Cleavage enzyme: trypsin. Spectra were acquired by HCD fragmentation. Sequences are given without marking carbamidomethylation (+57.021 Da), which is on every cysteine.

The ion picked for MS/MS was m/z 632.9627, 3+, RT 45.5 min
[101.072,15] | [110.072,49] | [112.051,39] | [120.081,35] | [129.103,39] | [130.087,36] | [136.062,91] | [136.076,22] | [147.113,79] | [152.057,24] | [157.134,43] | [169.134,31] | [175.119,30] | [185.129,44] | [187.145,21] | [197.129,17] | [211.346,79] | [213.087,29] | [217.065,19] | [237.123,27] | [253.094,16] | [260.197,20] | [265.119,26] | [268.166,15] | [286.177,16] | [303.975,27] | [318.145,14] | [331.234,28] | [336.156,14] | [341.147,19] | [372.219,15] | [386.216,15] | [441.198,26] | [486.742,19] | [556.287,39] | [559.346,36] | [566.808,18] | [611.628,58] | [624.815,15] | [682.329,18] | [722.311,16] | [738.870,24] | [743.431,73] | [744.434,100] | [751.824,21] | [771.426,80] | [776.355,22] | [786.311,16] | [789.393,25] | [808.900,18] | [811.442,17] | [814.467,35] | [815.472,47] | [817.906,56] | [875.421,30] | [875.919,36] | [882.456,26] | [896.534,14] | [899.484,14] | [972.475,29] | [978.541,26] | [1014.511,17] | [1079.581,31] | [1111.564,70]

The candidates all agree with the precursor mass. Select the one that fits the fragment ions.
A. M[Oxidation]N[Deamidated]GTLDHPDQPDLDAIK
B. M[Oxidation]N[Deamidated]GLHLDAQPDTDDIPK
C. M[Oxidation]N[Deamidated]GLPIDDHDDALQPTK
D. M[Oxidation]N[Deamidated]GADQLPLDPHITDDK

A - M[Oxidation]N[Deamidated]GTLDHPDQPDLDAIK.

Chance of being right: 99%
Annotated peaks: 101.072 is immonium Q; 110.072 is immonium H; 129.103 is y1-18; 130.087 is y1-17; 147.113 is y1; 260.197 is y2; 331.234 is y3; 341.147 is int PDQ; 386.216 is y7(2+); 441.198 is int PDLD; 556.287 is y10(2+); 559.346 is y5; 611.628 is p-64(3+); 624.815 is y11(2+); 682.329 is y12(2+); 722.311 is b7-64; 738.870 is y13(2+); 771.426 is y7; 786.311 is b7; 789.393 is y14(2+); 808.900 is y15-18(2+); 817.906 is y15(2+); 875.421 is y16(2+); 875.919 is y16(2+) M+1; 882.456 is y8-17; 899.484 is y8; 1014.511 is y9; 1111.564 is y10